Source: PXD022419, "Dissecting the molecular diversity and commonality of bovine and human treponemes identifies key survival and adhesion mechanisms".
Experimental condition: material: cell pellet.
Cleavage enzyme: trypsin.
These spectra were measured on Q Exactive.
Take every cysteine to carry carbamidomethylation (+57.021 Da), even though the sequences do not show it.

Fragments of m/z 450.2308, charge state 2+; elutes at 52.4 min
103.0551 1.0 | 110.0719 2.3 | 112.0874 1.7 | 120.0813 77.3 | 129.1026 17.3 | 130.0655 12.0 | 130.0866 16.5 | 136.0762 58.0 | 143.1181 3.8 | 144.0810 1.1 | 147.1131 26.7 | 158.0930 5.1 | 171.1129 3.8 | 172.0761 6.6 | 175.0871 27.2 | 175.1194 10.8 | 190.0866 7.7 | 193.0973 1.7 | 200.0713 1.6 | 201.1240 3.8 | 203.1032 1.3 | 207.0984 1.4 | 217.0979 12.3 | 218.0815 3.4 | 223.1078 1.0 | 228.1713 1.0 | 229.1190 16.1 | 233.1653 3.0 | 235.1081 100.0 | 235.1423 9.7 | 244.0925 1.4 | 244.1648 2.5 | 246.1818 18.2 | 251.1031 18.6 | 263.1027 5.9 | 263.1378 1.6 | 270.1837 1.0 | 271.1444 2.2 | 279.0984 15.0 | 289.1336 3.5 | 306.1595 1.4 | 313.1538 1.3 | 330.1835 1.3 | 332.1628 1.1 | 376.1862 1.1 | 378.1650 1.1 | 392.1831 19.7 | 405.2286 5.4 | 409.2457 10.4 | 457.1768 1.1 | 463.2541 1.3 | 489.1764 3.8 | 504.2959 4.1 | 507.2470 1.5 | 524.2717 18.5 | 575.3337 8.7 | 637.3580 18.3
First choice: DFIDYVK
Match probability: 0.99
PTMs: none
Elemental formula: C43H62N8O13
Mass error: +3.8 ppm
Bond coverage: 5 of 6
Neutral mass: 898.447 Da
Ions assigned:
mz,ion
120.0813,imm(F)
129.1026,y1-H2O
130.0866,y1-NH3
136.0762,imm(Y)
147.1131,y1
201.1240,internal ID-CO
228.1713,y2-H2O
229.1190,internal ID
235.1081,a2
235.1423,internal YV-CO
246.1818,y2
251.1031,internal DY-CO
263.1027,b2
263.1378,internal YV
279.0984,internal DY
376.1862,b3
378.1650,internal DYV
392.1831,internal IDY
409.2457,y3
507.2470,y4-NH3
524.2717,y4
637.3580,y5